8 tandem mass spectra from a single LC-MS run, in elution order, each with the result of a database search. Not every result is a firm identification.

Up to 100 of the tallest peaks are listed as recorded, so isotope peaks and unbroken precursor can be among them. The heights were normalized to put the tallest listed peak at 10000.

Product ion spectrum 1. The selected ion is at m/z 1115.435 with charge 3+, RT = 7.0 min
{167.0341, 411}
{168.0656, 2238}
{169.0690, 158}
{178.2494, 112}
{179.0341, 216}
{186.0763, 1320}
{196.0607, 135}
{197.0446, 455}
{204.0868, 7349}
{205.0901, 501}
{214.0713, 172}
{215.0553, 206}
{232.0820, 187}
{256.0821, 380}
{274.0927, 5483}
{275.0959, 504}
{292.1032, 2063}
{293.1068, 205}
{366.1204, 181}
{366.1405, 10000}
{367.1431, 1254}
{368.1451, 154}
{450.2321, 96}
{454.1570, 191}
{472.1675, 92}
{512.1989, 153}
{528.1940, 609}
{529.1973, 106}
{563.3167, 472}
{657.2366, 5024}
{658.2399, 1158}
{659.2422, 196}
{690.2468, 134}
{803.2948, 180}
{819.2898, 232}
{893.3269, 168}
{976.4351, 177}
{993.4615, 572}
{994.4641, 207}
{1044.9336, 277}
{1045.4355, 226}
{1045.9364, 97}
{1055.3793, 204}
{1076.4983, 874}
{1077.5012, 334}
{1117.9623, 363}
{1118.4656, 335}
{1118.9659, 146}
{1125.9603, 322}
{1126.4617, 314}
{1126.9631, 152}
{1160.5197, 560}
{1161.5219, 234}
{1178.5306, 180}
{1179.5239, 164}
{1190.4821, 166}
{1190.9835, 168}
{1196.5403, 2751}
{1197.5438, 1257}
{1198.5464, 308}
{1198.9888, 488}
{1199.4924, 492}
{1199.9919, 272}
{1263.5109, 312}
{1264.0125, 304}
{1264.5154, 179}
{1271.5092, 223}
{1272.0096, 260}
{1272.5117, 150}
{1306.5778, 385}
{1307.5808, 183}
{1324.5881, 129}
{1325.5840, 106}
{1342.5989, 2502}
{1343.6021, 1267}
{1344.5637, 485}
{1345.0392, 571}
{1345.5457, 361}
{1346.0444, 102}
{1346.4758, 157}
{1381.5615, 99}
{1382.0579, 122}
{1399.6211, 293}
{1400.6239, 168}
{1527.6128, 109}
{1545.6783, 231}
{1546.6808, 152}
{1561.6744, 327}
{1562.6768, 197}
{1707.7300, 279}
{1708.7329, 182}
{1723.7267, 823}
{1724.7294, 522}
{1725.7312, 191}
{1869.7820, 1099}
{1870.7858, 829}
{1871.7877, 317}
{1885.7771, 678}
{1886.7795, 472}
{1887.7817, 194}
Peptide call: unidentified

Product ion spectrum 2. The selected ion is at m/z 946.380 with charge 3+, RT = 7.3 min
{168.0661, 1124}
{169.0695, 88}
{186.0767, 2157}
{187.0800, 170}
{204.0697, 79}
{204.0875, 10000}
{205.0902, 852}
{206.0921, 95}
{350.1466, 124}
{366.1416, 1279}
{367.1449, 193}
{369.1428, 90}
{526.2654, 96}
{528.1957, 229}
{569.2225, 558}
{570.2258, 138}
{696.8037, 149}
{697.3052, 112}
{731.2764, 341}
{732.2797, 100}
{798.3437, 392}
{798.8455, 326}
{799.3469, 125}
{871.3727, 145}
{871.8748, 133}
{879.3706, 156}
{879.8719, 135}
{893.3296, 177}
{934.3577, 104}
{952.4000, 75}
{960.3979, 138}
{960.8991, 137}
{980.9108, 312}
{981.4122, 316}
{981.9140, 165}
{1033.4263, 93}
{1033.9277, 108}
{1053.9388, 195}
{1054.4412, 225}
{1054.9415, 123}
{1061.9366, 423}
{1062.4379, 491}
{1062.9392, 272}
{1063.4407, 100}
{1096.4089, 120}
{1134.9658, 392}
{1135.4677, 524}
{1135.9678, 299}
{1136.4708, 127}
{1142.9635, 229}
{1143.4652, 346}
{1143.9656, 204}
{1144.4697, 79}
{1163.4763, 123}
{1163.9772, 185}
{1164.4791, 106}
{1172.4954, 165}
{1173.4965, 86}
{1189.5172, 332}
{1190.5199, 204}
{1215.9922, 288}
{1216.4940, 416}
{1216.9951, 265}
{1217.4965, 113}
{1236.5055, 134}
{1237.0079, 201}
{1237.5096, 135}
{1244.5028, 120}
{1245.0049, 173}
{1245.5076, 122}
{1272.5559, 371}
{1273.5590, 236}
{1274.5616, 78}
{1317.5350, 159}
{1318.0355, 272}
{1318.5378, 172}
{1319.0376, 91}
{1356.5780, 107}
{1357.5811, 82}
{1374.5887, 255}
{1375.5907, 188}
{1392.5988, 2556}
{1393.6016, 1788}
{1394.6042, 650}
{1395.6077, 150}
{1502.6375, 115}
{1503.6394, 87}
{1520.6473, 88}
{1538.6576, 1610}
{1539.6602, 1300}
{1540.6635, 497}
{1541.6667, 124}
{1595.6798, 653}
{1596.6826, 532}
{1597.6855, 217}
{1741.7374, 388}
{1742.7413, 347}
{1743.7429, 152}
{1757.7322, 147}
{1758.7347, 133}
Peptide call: no confident match

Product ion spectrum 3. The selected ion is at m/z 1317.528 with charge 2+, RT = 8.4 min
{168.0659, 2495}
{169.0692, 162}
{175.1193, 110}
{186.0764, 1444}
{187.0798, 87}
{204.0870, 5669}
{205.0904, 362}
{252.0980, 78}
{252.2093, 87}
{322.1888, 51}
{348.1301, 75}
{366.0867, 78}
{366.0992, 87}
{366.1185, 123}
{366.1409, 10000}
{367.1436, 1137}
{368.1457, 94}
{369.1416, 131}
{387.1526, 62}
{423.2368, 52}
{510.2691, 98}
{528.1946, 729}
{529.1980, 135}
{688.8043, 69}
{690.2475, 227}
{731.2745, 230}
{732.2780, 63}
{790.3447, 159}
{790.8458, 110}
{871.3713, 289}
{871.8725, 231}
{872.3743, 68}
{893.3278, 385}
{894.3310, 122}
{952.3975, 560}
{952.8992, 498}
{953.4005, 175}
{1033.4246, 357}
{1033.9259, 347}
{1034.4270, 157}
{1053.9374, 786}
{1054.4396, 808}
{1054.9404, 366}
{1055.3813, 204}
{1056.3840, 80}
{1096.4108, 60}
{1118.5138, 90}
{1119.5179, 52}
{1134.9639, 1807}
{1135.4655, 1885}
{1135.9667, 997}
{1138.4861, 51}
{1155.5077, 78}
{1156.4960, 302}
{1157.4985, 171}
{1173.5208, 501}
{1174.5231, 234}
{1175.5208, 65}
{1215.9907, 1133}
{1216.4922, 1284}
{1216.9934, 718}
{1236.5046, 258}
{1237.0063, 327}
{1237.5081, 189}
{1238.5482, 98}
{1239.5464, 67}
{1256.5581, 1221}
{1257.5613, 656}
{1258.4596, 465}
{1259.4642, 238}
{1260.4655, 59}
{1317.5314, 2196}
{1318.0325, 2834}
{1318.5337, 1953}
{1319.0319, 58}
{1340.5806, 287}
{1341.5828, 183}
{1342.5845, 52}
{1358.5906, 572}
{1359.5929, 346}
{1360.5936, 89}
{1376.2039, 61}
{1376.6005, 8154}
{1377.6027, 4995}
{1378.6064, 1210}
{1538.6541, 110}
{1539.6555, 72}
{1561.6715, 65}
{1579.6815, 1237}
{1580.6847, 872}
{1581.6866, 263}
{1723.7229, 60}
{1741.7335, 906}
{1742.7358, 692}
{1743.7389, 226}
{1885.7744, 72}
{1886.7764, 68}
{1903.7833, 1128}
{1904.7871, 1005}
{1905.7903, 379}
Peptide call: no peptide assigned

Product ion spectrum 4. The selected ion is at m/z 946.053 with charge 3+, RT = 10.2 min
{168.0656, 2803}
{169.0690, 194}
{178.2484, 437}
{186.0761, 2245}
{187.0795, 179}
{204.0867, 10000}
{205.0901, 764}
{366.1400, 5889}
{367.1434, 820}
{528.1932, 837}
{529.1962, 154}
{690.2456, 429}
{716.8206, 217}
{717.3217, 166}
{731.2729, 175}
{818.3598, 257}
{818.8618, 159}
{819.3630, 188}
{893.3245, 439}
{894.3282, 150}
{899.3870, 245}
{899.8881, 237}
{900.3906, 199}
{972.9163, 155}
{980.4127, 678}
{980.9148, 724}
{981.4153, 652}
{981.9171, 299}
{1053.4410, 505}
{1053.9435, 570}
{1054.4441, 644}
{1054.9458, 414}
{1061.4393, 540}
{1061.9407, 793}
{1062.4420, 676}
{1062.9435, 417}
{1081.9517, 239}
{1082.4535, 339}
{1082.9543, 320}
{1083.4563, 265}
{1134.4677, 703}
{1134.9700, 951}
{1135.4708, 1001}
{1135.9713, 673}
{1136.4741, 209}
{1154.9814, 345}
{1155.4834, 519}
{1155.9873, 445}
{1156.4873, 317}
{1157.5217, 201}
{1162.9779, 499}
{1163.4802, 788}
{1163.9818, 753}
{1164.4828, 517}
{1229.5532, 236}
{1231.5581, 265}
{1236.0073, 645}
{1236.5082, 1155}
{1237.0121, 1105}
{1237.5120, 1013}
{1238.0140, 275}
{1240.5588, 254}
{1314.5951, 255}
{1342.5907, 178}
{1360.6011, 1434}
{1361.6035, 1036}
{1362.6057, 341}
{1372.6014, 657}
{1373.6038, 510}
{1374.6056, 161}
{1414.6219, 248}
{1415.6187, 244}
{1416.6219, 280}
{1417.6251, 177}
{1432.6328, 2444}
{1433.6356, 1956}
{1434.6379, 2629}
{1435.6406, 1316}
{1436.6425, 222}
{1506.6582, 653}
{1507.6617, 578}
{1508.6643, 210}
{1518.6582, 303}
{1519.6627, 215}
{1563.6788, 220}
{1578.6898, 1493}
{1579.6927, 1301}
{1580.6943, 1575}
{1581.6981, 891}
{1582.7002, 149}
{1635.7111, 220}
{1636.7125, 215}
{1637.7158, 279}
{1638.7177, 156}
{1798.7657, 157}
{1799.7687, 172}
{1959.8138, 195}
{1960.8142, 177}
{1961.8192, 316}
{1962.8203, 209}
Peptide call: no reliable match

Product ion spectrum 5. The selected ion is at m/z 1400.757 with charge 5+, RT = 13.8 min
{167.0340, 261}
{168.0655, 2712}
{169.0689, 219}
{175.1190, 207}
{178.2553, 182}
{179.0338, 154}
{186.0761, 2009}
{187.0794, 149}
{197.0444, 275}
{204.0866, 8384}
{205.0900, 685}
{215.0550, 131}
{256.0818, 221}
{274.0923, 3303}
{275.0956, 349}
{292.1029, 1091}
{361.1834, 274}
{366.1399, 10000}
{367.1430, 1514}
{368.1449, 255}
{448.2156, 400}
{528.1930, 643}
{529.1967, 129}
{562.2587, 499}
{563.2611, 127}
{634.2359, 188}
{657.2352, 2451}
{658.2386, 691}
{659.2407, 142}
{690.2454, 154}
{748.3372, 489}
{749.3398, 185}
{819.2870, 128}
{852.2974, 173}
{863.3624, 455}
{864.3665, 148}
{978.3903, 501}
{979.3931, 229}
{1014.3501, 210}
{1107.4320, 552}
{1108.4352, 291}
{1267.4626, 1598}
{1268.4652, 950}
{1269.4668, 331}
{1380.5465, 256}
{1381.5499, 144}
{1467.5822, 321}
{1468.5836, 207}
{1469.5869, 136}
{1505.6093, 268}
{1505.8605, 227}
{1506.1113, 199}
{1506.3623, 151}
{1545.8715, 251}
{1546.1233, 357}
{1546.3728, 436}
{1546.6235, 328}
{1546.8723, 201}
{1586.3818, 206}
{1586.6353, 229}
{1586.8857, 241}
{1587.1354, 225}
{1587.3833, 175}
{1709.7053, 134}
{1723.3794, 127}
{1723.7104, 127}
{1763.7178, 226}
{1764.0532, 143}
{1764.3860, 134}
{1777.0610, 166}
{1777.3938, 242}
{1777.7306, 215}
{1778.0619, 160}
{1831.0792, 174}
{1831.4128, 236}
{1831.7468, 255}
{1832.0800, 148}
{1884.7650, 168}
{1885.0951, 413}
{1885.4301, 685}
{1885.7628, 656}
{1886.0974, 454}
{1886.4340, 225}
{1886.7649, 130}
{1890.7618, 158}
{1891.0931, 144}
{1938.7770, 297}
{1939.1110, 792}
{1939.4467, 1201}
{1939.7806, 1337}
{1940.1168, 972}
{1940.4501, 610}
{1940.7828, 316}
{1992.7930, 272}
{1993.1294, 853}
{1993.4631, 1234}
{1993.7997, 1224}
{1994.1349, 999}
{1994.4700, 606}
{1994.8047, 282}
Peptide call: unidentified

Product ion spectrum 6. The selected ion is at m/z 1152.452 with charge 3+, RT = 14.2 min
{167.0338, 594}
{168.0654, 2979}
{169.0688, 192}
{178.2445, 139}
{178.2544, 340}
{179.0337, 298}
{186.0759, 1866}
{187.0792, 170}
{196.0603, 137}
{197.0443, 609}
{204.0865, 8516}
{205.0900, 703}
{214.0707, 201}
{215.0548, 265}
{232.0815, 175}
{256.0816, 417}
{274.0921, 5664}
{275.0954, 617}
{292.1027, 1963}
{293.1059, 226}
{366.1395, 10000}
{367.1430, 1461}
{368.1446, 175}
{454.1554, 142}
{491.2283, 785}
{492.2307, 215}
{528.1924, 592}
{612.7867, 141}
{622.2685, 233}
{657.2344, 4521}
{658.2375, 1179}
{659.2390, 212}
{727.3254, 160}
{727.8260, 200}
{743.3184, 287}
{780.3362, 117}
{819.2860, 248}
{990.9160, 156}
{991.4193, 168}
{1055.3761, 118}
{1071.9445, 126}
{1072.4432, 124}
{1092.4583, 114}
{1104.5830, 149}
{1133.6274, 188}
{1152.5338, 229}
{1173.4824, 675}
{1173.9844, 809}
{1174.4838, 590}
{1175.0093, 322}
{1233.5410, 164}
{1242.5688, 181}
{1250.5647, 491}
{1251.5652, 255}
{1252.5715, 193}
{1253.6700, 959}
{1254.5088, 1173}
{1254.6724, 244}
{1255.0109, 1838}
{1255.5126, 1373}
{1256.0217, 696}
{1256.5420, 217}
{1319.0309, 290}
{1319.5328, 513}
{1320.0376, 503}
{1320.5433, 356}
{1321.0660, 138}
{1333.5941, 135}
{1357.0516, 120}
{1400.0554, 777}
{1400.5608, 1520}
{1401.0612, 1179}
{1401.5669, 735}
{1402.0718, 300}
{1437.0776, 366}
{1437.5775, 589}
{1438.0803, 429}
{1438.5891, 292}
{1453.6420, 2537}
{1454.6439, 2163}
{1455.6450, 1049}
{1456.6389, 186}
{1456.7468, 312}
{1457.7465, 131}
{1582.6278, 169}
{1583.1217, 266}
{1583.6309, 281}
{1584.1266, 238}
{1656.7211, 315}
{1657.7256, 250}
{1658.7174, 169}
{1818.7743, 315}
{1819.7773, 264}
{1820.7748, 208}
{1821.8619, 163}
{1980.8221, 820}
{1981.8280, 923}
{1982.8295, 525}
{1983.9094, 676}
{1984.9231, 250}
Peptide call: LGN[+2204.7724]WSAMPSC[+57.0215]K
Match confidence: 90%
Fragment assignments: [(168.07, "oxonium HexNAc-2H2O"), (169.07, "oxonium HexNAc-2H2O 13C"), (186.08, "oxonium HexNAc-H2O"), (187.08, "oxonium HexNAc-H2O 13C"), (204.09, "oxonium HexNAc"), (205.09, "oxonium HexNAc 13C"), (274.09, "oxonium NeuAc-H2O"), (275.10, "oxonium NeuAc-H2O 13C"), (292.10, "oxonium NeuAc"), (293.11, "oxonium NeuAc 13C"), (366.14, "oxonium HexHexNAc"), (367.14, "oxonium HexHexNAc 13C"), (368.14, "oxonium HexHexNAc 13C2"), (491.23, "y4"), (492.23, "y4 13C"), (528.19, "oxonium Hex2HexNAc"), (622.27, "y5"), (657.23, "oxonium HexHexNAcNeuAc"), (658.24, "oxonium HexHexNAcNeuAc 13C"), (659.24, "oxonium HexHexNAcNeuAc 13C2"), (727.33, "Y1(2+)"), (727.83, "Y1(2+) 13C"), (743.32, "b7-NH3"), (780.34, "y7"), (990.92, "Y4(2+)"), (991.42, "Y4(2+) 13C"), (1071.94, "Y5(2+)"), (1072.44, "Y5(2+) 13C"), (1250.56, "Y0"), (1251.57, "Y0 13C"), (1252.57, "Y0 13C2"), (1453.64, "Y1"), (1454.64, "Y1 13C"), (1455.65, "Y1 13C2"), (1456.64, "Y1 13C3"), (1656.72, "Y2"), (1657.73, "Y2 13C"), (1658.72, "Y2 13C2"), (1818.77, "Y3"), (1819.78, "Y3 13C"), (1820.77, "Y3 13C2"), (1980.82, "Y4"), (1981.83, "Y4 13C"), (1982.83, "Y4 13C2")]

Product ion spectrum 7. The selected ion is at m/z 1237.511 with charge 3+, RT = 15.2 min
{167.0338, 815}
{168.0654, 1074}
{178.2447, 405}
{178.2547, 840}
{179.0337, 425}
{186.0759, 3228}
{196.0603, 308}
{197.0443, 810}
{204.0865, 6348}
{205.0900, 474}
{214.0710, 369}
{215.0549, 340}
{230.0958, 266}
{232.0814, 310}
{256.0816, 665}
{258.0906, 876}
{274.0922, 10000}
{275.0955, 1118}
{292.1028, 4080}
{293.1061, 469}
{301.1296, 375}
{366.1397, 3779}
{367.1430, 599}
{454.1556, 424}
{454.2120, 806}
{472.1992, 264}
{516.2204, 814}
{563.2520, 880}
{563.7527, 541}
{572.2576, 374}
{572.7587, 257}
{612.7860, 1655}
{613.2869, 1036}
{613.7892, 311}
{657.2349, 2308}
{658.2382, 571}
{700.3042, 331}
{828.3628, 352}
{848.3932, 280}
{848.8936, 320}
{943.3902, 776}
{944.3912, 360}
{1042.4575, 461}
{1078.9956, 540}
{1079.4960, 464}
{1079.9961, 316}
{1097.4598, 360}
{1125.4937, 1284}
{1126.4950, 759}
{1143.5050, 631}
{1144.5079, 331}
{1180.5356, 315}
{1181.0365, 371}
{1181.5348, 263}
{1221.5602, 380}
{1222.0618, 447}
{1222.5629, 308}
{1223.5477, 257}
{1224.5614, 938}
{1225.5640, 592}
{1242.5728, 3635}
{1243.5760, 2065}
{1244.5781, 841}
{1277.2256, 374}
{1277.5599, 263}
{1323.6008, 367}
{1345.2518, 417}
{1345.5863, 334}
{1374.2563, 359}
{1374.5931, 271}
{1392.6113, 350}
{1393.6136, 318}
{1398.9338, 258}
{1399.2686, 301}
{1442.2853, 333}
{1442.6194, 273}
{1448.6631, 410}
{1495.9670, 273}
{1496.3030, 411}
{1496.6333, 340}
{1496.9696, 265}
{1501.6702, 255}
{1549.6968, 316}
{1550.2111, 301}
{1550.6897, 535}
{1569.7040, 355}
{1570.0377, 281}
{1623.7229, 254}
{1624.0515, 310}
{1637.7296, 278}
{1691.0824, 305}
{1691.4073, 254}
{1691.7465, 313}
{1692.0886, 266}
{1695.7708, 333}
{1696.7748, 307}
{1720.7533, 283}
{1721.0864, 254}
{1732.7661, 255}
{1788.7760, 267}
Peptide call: not identified

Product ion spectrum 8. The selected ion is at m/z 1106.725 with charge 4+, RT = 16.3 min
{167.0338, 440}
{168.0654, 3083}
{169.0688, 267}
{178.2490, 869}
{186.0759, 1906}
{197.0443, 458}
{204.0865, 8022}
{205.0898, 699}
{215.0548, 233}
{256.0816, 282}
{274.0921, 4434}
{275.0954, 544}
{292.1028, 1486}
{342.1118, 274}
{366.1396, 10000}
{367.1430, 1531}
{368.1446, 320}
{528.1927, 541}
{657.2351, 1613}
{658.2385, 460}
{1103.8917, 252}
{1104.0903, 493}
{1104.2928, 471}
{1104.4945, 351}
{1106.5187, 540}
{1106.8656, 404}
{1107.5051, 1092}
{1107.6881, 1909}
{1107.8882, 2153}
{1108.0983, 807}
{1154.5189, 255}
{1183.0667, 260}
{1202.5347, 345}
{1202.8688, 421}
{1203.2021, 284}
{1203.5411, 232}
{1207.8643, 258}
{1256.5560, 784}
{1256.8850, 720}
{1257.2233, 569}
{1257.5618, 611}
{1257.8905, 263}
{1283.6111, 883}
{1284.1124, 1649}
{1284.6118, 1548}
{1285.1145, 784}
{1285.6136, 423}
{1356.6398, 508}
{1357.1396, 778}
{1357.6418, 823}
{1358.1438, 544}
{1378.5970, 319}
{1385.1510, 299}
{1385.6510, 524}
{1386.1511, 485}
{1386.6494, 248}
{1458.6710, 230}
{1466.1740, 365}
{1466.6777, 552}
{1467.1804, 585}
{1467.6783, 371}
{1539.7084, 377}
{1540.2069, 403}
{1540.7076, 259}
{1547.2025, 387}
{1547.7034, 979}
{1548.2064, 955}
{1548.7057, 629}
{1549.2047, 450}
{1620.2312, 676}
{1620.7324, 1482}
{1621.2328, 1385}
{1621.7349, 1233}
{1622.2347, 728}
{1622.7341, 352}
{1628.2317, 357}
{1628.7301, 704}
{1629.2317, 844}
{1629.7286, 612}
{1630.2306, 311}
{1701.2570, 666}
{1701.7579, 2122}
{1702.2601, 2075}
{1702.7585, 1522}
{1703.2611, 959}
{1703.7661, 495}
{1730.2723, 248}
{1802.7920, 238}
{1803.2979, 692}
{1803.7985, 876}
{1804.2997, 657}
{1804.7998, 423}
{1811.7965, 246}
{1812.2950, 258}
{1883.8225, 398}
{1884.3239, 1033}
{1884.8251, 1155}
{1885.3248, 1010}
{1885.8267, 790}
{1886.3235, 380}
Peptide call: LAGKPTHVN[+2059.7349]VSVVM[+15.9949]AEVDGTC[+57.0215]Y via the M+1 peak
Match confidence: 90%
Fragment assignments: [(168.07, "oxonium HexNAc-2H2O"), (169.07, "oxonium HexNAc-2H2O 13C"), (186.08, "oxonium HexNAc-H2O"), (204.09, "oxonium HexNAc"), (205.09, "oxonium HexNAc 13C"), (274.09, "oxonium NeuAc-H2O"), (275.10, "oxonium NeuAc-H2O 13C"), (292.10, "oxonium NeuAc"), (342.11, "y2"), (366.14, "oxonium HexHexNAc"), (367.14, "oxonium HexHexNAc 13C"), (368.14, "oxonium HexHexNAc 13C2"), (528.19, "oxonium Hex2HexNAc"), (657.24, "oxonium HexHexNAcNeuAc"), (658.24, "oxonium HexHexNAcNeuAc 13C"), (1283.61, "Y1(2+)"), (1284.11, "Y1(2+) 13C"), (1284.61, "Y1(2+) 13C2"), (1285.11, "Y1(2+) 13C3"), (1356.64, "Y1+Fuc(2+)"), (1357.14, "Y1+Fuc(2+) 13C"), (1357.64, "Y1+Fuc(2+) 13C2"), (1358.14, "Y1+Fuc(2+) 13C3"), (1385.15, "Y2(2+)"), (1385.65, "Y2(2+) 13C"), (1386.15, "Y2(2+) 13C2"), (1386.65, "Y2(2+) 13C3"), (1466.17, "Y3(2+)"), (1466.68, "Y3(2+) 13C"), (1467.18, "Y3(2+) 13C2"), (1467.68, "Y3(2+) 13C3"), (1547.20, "Y4(2+)"), (1547.70, "Y4(2+) 13C"), (1548.21, "Y4(2+) 13C2"), (1548.71, "Y4(2+) 13C3"), (1628.23, "Y5(2+)"), (1628.73, "Y5(2+) 13C"), (1629.23, "Y5(2+) 13C2"), (1629.73, "Y5(2+) 13C3")]

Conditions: Sample organism: Homo sapiens. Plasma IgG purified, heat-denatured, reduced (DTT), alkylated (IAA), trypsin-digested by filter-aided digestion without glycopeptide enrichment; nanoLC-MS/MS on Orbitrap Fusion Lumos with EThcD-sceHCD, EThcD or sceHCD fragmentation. Sample details: material: blood plasma IgG; clinical group: healthy control. Protease for the digest: trypsin. The measurements used Orbitrap Fusion Lumos as the mass spectrometer and HCD for fragmentation.